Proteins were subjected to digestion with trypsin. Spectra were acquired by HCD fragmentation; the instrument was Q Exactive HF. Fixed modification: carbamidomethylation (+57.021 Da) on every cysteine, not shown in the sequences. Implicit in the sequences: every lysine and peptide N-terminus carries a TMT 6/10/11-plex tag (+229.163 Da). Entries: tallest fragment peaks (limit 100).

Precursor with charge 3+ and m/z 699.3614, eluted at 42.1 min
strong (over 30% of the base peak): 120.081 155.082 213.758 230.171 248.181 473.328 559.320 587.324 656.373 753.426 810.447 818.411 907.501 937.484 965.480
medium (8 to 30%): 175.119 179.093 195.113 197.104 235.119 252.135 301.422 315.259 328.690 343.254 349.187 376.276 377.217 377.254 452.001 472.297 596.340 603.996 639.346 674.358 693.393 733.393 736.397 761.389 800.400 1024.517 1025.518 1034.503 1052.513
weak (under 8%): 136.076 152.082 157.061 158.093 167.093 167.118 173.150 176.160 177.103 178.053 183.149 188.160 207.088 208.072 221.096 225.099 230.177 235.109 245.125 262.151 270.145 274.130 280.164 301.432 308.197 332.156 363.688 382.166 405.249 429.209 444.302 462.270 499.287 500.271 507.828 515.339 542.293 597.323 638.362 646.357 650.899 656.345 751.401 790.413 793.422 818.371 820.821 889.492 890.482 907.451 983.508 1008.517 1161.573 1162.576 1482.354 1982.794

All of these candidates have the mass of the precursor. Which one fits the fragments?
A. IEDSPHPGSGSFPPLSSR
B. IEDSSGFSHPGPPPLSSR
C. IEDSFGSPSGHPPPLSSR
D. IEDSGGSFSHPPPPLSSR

Best fit: B
The number of matched b and y ions is 13 for A, 20 for B, 16 for C and 14 for D.

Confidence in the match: 0.99
Fragment annotation:
907.501 y9
230.171 whole tag
120.081 Imm-F
818.411 b6
587.324 b3
656.373 y6
155.082 PG internal
810.447 y8
559.320 y5
965.480 b7
753.426 y7
937.484 a7
175.119 y1
1034.503 b8-18
761.389 b5
343.254 b1
472.297 b2
1052.513 b8
328.690 y6(2+)
197.104 SH-28 internal
315.259 a1
377.217 y7(2+)
349.187 y3
1025.518 a8+i
1024.517 a8
736.397 y7-17
674.358 b4
639.346 y6-17
252.135 PGP internal
235.119 HP internal
195.113 PP internal
800.400 b6-18
733.393 a5
790.413 a6
444.302 a2
890.482 y9-17
262.151 y2
308.197 PPL internal
158.093 y1-17
280.164 y5(2+)
225.099 SH internal
793.422 y8-17
462.270 y4
405.249 PPPL internal
332.156 y3-17
656.345 b4-18
646.357 a4
889.492 y9-18
167.118 PP-28 internal
542.293 y5-17
235.109 FS internal
638.362 y6-18
207.088 SH-18 internal
245.125 y2-17